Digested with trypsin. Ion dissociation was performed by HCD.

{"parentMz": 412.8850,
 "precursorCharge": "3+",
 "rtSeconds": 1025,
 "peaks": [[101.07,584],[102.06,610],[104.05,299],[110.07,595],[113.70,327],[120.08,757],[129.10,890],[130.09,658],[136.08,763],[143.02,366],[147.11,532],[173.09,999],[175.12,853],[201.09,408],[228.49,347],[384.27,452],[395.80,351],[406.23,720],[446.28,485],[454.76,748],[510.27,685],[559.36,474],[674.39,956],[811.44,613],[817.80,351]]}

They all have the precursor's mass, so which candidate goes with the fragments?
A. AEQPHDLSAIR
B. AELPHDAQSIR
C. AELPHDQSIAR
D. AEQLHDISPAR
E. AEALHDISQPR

Best fit: A
How many b and y ions match? 8 for A, 2 for B, 3 for C, 3 for D and 2 for E.

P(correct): 0.99
Matched peaks: 101.07 immonium Q, 102.06 immonium E, 110.07 immonium H, 173.09 a2, 175.12 y1, 201.09 b2, 406.23 y7^2+, 446.28 y4, 454.76 y8^2+, 510.27 y9-NH3^2+, 559.36 y5, 674.39 y6, 811.44 y7